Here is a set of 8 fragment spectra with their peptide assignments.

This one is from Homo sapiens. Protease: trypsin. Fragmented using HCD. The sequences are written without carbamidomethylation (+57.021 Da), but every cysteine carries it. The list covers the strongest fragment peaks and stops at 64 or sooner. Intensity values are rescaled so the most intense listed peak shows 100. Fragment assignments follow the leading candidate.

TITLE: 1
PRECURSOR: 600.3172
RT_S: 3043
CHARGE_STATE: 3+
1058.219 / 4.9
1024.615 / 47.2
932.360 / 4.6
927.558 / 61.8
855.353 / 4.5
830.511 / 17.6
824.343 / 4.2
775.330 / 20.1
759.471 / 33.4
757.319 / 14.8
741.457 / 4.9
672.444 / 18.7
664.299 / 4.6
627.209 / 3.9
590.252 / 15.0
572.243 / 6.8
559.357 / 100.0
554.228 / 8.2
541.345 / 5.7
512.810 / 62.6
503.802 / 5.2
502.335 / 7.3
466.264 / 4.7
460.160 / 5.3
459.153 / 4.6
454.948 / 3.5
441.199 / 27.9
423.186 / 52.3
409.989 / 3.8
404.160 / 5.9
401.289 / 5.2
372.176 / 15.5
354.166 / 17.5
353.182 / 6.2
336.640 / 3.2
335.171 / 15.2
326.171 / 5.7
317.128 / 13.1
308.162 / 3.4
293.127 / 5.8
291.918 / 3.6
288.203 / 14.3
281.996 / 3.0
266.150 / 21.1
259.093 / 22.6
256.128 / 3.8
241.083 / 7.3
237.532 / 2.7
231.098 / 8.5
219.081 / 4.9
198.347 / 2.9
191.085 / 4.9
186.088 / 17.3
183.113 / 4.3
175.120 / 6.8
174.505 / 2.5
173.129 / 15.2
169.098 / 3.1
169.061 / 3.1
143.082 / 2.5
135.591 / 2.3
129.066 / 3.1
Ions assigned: [(175.120, "y1 +R"), (288.203, "y2 +L"), (401.289, "y3 +L"), (502.335, "y4 +T"), (559.357, "y5 +G"), (672.444, "y6 +L"), (759.471, "y7 +S"), (830.511, "y8 +A"), (927.558, "y9 +P"), (1024.615, "y10 +P"), (512.810, "y10(2+)"), (259.093, "b2 +EE"), (372.176, "b3 +L"), (590.252, "b5 +SM"), (775.330, "b7 +GQ"), (541.345, "y5-H2O"), (741.457, "y7-H2O"), (503.802, "y10-H2O(2+)"), (241.083, "b2-H2O"), (354.166, "b3-H2O"), (441.199, "b4-H2O"), (572.243, "b5-H2O"), (757.319, "b7-H2O"), (855.353, "b8-NH3"), (231.098, "a2"), (169.098, "int. PA"), (186.088, "int. GQ"), (191.085, "int. SM-CO"), (219.081, "int. SM"), (256.128, "int. PAS"), (266.150, "int. PPA"), (317.128, "int. MGQ"), (353.182, "int. PPAS"), (404.160, "int. SMGQ"), (466.264, "int. PPASL")]
Best candidate: EELSMGQPPASLGTLLR
Est. probability: 0.99
Other candidates: -
Mods: none | Backbone bonds with an ion: 13 of 16 | Neutral mass: 1797.930 Da

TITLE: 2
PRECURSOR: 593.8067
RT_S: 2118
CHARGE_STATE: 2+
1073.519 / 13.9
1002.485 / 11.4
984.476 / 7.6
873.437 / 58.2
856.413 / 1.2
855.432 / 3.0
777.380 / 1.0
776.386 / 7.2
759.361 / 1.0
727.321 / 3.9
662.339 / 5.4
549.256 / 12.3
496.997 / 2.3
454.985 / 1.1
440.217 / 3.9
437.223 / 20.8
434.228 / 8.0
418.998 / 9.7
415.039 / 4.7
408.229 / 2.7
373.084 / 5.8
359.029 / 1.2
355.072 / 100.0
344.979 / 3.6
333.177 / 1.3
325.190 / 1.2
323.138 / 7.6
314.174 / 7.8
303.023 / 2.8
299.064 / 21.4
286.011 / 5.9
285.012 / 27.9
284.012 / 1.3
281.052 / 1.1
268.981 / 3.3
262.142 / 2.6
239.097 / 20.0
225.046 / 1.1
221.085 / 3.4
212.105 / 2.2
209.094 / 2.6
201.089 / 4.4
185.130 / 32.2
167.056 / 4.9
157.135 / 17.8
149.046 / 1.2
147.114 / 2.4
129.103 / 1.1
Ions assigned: [(147.114, "y1 +K"), (262.142, "y2 +D"), (333.177, "y3 +A"), (434.228, "y4 +T"), (549.256, "y5 +D"), (662.339, "y6 +L"), (776.386, "y7 +N"), (873.437, "y8 +P"), (437.223, "y8(2+)"), (1002.485, "y9 +E"), (1073.519, "y10 +A"), (185.130, "b2 +IA"), (314.174, "b3 +E"), (129.103, "y1-H2O"), (759.361, "y7-NH3"), (855.432, "y8-H2O"), (856.413, "y8-NH3"), (984.476, "y9-H2O"), (157.135, "a2"), (201.089, "int. AE"), (212.105, "int. PN"), (325.190, "int. PNL"), (440.217, "int. PNLD")]
Best candidate: IAEPNLDTADK
Est. probability: 0.99
Other candidates: -
Mods: none | Backbone bonds with an ion: 10 of 10 | Neutral mass: 1185.599 Da

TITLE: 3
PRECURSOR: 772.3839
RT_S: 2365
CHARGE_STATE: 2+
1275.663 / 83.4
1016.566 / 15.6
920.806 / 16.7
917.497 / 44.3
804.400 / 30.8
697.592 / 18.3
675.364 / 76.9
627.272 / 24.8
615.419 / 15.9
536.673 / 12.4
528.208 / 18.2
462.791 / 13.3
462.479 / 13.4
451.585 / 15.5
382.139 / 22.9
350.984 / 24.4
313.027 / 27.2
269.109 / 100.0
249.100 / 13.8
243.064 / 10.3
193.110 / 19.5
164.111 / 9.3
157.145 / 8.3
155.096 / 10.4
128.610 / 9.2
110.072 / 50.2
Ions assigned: [(675.364, "y5"), (804.400, "y6 +E"), (917.497, "y7 +I"), (1016.566, "y8 +V"), (1275.663, "y10 +MQ"), (269.109, "b2 +HM"), (528.208, "b4 +MQ"), (627.272, "b5 +V"), (382.139, "b3-H2O"), (110.072, "immonium H")]
Best candidate: HMMQVIEPQFQR
Est. probability: 0.90
Other candidates: -
Mods: none | Backbone bonds with an ion: 5 of 11 | Neutral mass: 1542.753 Da

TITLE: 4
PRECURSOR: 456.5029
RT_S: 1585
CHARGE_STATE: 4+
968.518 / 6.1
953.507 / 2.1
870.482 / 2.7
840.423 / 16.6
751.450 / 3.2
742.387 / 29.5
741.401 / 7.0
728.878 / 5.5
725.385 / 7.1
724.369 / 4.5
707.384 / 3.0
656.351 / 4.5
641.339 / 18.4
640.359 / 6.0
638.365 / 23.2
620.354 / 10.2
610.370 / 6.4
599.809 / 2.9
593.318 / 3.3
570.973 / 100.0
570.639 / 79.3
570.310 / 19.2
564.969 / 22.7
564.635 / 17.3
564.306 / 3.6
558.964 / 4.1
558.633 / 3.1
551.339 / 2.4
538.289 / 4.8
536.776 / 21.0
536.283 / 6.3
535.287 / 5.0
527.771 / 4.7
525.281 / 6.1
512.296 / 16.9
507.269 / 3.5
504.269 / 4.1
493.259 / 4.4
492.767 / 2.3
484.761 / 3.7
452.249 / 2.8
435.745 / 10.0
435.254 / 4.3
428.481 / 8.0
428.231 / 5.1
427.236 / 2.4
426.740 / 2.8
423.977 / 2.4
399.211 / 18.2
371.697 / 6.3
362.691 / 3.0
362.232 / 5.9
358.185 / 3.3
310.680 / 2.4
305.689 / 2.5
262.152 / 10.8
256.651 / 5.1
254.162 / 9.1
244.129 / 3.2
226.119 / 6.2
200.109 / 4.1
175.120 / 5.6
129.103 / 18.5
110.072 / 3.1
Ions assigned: [(175.120, "y1 +R"), (262.152, "y2 +S"), (399.211, "y3 +H"), (200.109, "y3(2+)"), (512.296, "y4 +L"), (256.651, "y4(2+)"), (641.339, "y5 +Q[+0.9840]"), (742.387, "y6 +T"), (371.697, "y6(2+)"), (870.482, "y7 +K"), (435.745, "y7(2+)"), (493.259, "y8(2+) +D"), (536.776, "y9(2+) +S"), (358.185, "y9(3+)"), (593.318, "y10(2+) +L"), (728.878, "y13(2+) +PSS"), (538.289, "y14(3+) +R"), (570.639, "y15(3+) +P"), (428.231, "y15(4+)"), (638.365, "b6"), (751.450, "b7 +L"), (953.507, "b9 +SD"), (656.351, "b12(2+) +KTQ[+0.9840]"), (362.691, "y6-H2O(2+)"), (426.740, "y7-H2O(2+)"), (427.236, "y7-NH3(2+)"), (527.771, "y9-H2O(2+)"), (620.354, "b6-H2O"), (310.680, "b6-H2O(2+)"), (610.370, "a6"), (452.249, "precursor-NH3(4+)"), (244.129, "int. DK"), (254.162, "int. PR"), (525.281, "int. PRPSS"), (110.072, "immonium H"), (428.481, "y15(4+)+i"), (570.973, "y15(3+)+i")]
Best candidate: LPRPSSLSDKTQ[+0.9840]LHSR
Est. probability: 0.99
Other candidates: -
Mods: deamidation on Q12 | Backbone bonds with an ion: 13 of 15 | Neutral mass: 1821.982 Da

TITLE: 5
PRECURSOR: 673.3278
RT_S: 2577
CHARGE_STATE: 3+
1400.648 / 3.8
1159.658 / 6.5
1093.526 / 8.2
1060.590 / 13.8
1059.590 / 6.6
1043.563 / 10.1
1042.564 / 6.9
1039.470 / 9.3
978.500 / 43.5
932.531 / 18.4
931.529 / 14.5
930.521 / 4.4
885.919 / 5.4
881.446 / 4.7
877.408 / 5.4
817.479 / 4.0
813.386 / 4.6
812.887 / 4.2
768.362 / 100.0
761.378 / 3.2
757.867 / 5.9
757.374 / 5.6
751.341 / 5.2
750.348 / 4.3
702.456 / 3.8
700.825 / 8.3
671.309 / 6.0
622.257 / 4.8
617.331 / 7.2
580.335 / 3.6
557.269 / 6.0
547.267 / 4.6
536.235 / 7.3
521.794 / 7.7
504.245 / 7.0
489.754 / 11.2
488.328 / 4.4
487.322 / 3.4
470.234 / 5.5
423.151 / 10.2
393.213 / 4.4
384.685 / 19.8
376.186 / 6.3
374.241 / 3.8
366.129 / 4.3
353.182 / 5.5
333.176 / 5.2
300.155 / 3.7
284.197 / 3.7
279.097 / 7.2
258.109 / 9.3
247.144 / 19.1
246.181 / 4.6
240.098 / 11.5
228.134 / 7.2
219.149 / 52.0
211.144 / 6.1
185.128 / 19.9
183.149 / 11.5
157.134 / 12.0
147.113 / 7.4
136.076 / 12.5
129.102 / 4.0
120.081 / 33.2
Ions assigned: [(147.113, "y1 +K"), (333.176, "y3 +GE"), (470.234, "y4 +H"), (557.269, "y5 +S"), (671.309, "y6 +N"), (768.362, "y7 +P"), (384.685, "y7(2+)"), (881.446, "y8 +L"), (978.500, "y9 +P"), (489.754, "y9(2+)"), (1093.526, "y10 +D"), (547.267, "y10(2+)"), (1400.648, "y13 +GSY"), (700.825, "y13(2+)"), (757.374, "y14(2+) +L"), (885.919, "y16(2+) +EQ"), (247.144, "b2 +FV"), (376.186, "b3 +E"), (504.245, "b4 +Q"), (617.331, "b5 +L"), (761.378, "b7 +GS"), (1039.470, "b9 +YD"), (129.102, "y1-H2O"), (750.348, "y7-H2O"), (751.341, "y7-NH3"), (812.887, "y15-NH3(2+)"), (877.408, "y16-NH3(2+)"), (219.149, "a2"), (183.149, "int. PL-CO"), (211.144, "int. PL"), (240.098, "int. EQ-H2O"), (258.109, "int. EQ"), (279.097, "int. YD"), (366.129, "int. SYD"), (423.151, "int. GSYD"), (622.257, "int. PNSHGE"), (120.081, "immonium F"), (136.076, "immonium Y"), (813.386, "y15-NH3(2+)+i")]
Best candidate: FVEQLGSYDPLPNSHGEK selected as M+1
Est. probability: 0.90
Other candidates: -
Mods: none | Backbone bonds with an ion: 14 of 17 | Neutral mass: 2016.962 Da (M+1 peak)

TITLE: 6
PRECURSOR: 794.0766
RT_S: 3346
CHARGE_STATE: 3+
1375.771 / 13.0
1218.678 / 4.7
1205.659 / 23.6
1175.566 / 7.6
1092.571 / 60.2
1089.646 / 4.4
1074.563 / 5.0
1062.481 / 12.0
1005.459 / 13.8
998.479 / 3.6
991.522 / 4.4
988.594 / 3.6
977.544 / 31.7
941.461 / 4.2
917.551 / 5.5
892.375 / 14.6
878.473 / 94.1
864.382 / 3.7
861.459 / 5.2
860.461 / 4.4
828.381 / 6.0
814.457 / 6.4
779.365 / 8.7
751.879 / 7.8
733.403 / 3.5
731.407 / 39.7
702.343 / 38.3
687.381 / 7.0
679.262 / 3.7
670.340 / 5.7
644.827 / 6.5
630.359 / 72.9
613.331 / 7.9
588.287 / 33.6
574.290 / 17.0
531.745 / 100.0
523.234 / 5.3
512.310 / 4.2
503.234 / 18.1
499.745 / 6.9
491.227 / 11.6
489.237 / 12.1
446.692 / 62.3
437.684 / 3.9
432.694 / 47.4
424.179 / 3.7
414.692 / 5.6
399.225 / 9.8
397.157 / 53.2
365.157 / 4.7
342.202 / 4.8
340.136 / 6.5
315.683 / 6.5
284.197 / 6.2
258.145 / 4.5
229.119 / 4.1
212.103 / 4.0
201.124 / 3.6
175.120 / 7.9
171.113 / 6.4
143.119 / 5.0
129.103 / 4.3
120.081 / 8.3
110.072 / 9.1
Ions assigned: [(175.120, "y1 +R"), (630.359, "y6"), (315.683, "y6(2+)"), (731.407, "y7 +T"), (878.473, "y8 +F"), (977.544, "y9 +V"), (1092.571, "y10 +D"), (1205.659, "y11 +L"), (1375.771, "y13 +GL"), (679.262, "b5"), (340.136, "b5(2+)"), (397.157, "b6(2+) +N"), (892.375, "b7 +V"), (446.692, "b7(2+)"), (1005.459, "b8 +I"), (503.234, "b8(2+)"), (1062.481, "b9 +G"), (531.745, "b9(2+)"), (1175.566, "b10 +L"), (588.287, "b10(2+)"), (644.827, "b11(2+) +L"), (702.343, "b12(2+) +D"), (751.879, "b13(2+) +V"), (613.331, "y6-NH3"), (860.461, "y8-H2O"), (1074.563, "y10-H2O"), (828.381, "b7-CH4SO"), (437.684, "b7-H2O(2+)"), (941.461, "b8-CH4SO"), (998.479, "b9-CH4SO"), (523.234, "b9-NH3(2+)"), (864.382, "a7"), (143.119, "int. IG-CO"), (171.113, "int. IG"), (201.124, "int. SL"), (229.119, "int. LD"), (284.197, "int. IGL"), (342.202, "int. LLD"), (399.225, "int. GLLD"), (110.072, "immonium H"), (120.081, "immonium F")]
Best candidate: HM[+15.9949]QHENVIGLLDVFTPASSLR
Est. probability: 0.99
Other candidates: -
Mods: oxidation on M2 | Backbone bonds with an ion: 12 of 20 | Neutral mass: 2379.208 Da

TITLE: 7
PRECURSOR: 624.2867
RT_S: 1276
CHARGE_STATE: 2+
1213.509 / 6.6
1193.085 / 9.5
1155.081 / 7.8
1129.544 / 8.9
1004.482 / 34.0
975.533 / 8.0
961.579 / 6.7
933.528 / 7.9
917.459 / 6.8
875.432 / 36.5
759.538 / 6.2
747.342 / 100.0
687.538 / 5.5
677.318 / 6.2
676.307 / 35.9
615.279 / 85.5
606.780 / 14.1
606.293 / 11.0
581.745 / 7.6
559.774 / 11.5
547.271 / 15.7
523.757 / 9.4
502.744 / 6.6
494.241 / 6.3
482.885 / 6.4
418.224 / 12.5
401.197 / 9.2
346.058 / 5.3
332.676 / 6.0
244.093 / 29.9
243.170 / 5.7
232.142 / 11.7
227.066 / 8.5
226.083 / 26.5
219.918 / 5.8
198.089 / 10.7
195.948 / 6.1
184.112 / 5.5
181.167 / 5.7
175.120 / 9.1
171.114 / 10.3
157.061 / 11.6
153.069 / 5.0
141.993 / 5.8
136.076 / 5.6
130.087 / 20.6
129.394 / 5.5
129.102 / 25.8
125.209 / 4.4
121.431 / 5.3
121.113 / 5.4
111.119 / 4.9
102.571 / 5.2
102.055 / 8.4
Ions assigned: [(175.120, "y1 +R"), (232.142, "y2 +G"), (418.224, "y3 +W"), (547.271, "y4 +E"), (676.307, "y5 +E"), (747.342, "y6 +A"), (875.432, "y7 +K"), (1004.482, "y8 +E"), (502.744, "y8(2+)"), (559.774, "y9(2+) +N"), (244.093, "b2 +[+42.0106]-SN"), (401.197, "y3-NH3"), (226.083, "b2-H2O"), (227.066, "b2-NH3"), (102.055, "a1"), (615.279, "precursor-H2O(2+)")]
Best candidate: [+42.0106]-SNEKAEEWGR
Est. probability: 0.99
Other candidates: -
Mods: acetylation on the N-terminus | Backbone bonds with an ion: 9 of 9 | Neutral mass: 1246.559 Da

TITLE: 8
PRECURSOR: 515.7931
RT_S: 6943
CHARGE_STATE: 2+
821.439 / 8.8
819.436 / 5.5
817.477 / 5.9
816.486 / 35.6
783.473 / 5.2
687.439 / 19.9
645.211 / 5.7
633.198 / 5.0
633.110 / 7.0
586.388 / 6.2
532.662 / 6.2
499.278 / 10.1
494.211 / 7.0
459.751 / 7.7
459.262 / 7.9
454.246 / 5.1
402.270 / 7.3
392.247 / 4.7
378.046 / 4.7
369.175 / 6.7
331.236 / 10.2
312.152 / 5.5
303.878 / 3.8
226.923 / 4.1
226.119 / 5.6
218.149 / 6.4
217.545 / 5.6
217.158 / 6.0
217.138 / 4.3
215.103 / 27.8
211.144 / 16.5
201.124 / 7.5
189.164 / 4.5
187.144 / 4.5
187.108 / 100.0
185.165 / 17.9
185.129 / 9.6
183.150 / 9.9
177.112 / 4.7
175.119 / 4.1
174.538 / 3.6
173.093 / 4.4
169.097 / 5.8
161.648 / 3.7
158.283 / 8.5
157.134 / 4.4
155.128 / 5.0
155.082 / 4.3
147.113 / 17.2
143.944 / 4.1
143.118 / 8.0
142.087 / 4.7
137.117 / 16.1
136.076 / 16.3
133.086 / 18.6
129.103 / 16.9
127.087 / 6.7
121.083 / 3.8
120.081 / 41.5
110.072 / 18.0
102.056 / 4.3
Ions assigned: [(147.113, "y1 +K"), (218.149, "y2 +A"), (331.236, "y3 +L"), (402.270, "y4 +A"), (586.388, "y6 +AL"), (687.439, "y7 +T"), (816.486, "y8 +Q[+0.9840]"), (215.103, "b2 +DV"), (129.103, "y1-H2O"), (201.124, "y2-NH3"), (187.108, "a2")]
Best candidate: DVQ[+0.9840]TALALAK
Est. probability: 0.99
Other candidates: -
Mods: deamidation on Q3 | Backbone bonds with an ion: 7 of 9 | Neutral mass: 1029.572 Da